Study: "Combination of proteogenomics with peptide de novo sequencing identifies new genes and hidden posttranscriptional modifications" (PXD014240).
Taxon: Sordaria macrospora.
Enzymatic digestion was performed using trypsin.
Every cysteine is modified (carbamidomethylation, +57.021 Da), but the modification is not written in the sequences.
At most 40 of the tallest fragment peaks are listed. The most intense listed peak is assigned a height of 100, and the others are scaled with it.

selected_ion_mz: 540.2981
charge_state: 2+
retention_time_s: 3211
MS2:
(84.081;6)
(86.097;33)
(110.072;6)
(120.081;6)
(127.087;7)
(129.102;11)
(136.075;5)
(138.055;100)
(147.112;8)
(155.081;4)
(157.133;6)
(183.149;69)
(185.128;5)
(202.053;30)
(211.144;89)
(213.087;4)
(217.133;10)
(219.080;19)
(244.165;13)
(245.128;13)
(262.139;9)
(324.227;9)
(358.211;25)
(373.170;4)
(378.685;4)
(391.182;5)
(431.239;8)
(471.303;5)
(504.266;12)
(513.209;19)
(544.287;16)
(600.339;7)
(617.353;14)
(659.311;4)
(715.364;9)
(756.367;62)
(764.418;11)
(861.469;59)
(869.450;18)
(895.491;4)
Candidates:
- PIIPDWNPK 99%
Chemical formula: C52H78N12O13 | Calculated mass: 1078.5811 Da | Mass error: +0.5 ppm | Intensity explained: 52% | Cleavages seen: 7 of 8 | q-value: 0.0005 | From protein: Uncharacterized protein (SMACR_01839, A0A8S9A0M4) | Organism: Sordaria macrospora | Peptide ends: one end was not made by the enzyme | Order taken from the database: P1-I2
Peak labels: 84.08: immonium K-NH3; 86.10: immonium L/I; 129.10: y1-H2O; 147.11: y1; 183.15: a2; 211.14: b2; 213.09: internal-PD; 244.17: y2; 324.23: b3; 358.21: y3; 378.69: y6²⁺; 513.21: internal-PDWN; 544.29: y4; 659.31: y5; 756.37: y6; 869.45: y7